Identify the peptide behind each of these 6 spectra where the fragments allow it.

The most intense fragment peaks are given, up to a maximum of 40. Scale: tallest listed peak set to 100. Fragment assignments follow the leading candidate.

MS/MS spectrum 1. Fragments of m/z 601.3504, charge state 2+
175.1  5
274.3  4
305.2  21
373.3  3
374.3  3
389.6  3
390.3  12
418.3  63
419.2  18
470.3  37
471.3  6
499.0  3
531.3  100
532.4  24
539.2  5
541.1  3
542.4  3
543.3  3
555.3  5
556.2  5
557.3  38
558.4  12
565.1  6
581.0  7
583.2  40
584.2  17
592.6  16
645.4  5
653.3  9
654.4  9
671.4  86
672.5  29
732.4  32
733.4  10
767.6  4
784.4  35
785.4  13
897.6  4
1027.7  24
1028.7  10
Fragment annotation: y1 at 175.1 | y2 at 274.3 | b2 at 305.2 | y3 at 373.3 | a3 at 390.3 | b3 at 418.3 | b3 isotope at 419.2 | y4 at 470.3 | y4 isotope at 471.3 | b4 at 531.3 | b4 isotope at 532.4 | y5-18 at 539.2 | y5 at 557.3 | y5 isotope at 558.4 | precursor-18(2+) at 592.6 | b5 at 645.4 | y6-18 at 653.3 | y6 at 671.4 | y6 isotope at 672.5 | b6 at 732.4 | b6 isotope at 733.4 | y7-17 at 767.6 | y7 at 784.4 | y7 isotope at 785.4 | y8 at 897.6 | b9 at 1027.7 | b9 isotope at 1028.7
Potential peptides:
1) (fo)-LYLINSPVVR	very likely
Precursor mass error: -0.3 ppm | Species: Homo sapiens

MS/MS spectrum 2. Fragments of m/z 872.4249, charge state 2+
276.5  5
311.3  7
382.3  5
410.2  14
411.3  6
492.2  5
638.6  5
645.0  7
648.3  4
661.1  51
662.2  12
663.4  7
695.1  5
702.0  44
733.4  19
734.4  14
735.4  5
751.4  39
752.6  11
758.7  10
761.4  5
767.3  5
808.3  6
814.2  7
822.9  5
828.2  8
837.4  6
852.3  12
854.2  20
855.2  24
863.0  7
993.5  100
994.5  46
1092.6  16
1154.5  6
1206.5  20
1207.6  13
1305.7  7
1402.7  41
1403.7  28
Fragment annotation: y12(2+) at 702.0 | b7-18 at 733.4 | b7 at 751.4 | b7 isotope at 752.6 | y13(2+) at 758.7 | y6 at 767.3 | y8 at 993.5 | y8 isotope at 994.5 | y9 at 1092.6 | y10 at 1206.5 | y10 isotope at 1207.6 | y12 at 1402.7 | y12 isotope at 1403.7
Potential peptides:
1) EVIPVNVPEAQEEM(diox)K	very likely
Precursor mass error: -2.5 ppm | Species: Homo sapiens

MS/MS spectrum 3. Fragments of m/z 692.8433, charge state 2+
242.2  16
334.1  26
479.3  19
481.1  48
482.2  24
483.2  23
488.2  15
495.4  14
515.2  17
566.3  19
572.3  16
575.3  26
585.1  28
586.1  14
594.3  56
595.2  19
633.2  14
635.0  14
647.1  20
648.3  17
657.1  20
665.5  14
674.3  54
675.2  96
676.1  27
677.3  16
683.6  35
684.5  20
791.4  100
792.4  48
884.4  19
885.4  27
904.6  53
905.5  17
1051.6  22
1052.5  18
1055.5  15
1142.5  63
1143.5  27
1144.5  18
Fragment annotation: y2-18 at 242.2 | b3 at 334.1 | b4 at 481.1 | y4 at 488.2 | a5 at 566.3 | y5 at 575.3 | b5 at 594.3 | b5 isotope at 595.2 | precursor-18(2+) at 683.6 | y7 at 791.4 | y7 isotope at 792.4 | y8 at 904.6 | y8 isotope at 905.5 | y9 at 1051.6 | y9 isotope at 1052.5
Potential peptides:
1) VAM(diox)FLTDSNNIK	toss-up

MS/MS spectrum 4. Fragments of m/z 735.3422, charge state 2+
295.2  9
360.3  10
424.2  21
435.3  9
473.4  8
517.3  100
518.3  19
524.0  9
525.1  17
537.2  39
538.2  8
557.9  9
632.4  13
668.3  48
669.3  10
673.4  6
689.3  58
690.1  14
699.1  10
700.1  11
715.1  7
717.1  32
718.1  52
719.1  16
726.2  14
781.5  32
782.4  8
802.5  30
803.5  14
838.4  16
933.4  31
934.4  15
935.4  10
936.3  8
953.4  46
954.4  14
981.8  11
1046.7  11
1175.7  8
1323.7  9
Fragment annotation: b2 at 295.2 | b3 at 424.2 | y4 at 517.3 | y4 isotope at 518.3 | y9(2+) at 524.0 | b4 at 537.2 | b4 isotope at 538.2 | y5 at 632.4 | b5 at 668.3 | b5 isotope at 669.3 | y6 at 689.3 | y6 isotope at 690.1 | precursor-18(2+) at 726.2 | b6 at 781.5 | b6 isotope at 782.4 | y7 at 802.5 | y7 isotope at 803.5 | b7 at 838.4 | y8 at 933.4 | y8 isotope at 934.4 | b8 at 953.4 | b8 isotope at 954.4 | y9 at 1046.7 | y10 at 1175.7 | b11 at 1323.7
Potential peptides:
1) (fo)-HEELMLGDPC(cam)LK	very likely
Precursor mass error: +0.6 ppm | Species: Homo sapiens

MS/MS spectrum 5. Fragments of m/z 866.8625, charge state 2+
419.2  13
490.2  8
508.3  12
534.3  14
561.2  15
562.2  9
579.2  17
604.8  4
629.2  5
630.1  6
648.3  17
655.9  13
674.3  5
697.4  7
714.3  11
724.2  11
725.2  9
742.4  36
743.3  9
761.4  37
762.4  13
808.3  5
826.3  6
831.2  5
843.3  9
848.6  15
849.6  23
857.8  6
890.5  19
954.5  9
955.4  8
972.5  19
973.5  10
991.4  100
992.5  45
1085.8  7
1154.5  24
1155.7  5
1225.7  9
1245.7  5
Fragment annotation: y3 at 419.2 | b4-18 at 490.2 | b4 at 508.3 | y4 at 534.3 | b5-18 at 561.2 | b5 at 579.2 | y5-18 at 630.1 | y5 at 648.3 | a6 at 714.3 | b6-18 at 724.2 | b6 at 742.4 | b6 isotope at 743.3 | y6 at 761.4 | y6 isotope at 762.4 | b7-17 at 826.3 | b7 at 843.3 | precursor-18(2+) at 857.8 | y7 at 890.5 | b8-18 at 954.5 | b8 at 972.5 | b8 isotope at 973.5 | y8 at 991.4 | y8 isotope at 992.5 | y9 at 1154.5 | y9 isotope at 1155.7 | y10 at 1225.7
Potential peptides:
1) EIC(triox)NAYTELNDPM(ox)R	very likely
Precursor mass error: +1.4 ppm | Species: Homo sapiens

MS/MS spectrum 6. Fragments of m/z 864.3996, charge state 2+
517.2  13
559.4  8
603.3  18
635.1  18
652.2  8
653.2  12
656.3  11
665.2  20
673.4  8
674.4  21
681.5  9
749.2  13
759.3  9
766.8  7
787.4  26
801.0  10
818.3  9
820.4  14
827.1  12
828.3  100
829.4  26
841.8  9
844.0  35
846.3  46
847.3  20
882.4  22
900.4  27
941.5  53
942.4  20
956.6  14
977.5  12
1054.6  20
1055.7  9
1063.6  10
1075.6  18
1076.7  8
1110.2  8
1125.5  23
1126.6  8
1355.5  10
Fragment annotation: b6 at 603.3 | b7-18 at 656.3 | y5 at 665.2 | b7 at 674.4 | a8 at 759.3 | b8 at 787.4 | y6 at 828.3 | y6 isotope at 829.4 | b9-18 at 882.4 | b9 at 900.4 | y7 at 941.5 | y7 isotope at 942.4 | y8 at 1054.6 | y8 isotope at 1055.7 | b10 at 1063.6 | y9 at 1125.5 | y9 isotope at 1126.6 | b12 at 1355.5
Potential peptides:
1) MIDAGDALIYM(diox)EPEK	toss-up

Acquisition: Taxonomy: Homo sapiens. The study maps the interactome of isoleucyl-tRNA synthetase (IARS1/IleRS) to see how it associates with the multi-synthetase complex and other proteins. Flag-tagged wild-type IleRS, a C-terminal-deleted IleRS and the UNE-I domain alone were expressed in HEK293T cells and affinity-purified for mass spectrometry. Sample conditions: strain: HEK293T; material: cells; extract: anti-Flag affinity purification eluate, in-gel tryptic digest. The proteins were cleaved with trypsin. Data were collected with CID fragmentation on Orbitrap Fusion Lumos. The fragment scans are low resolution (about ±0.5 m/z).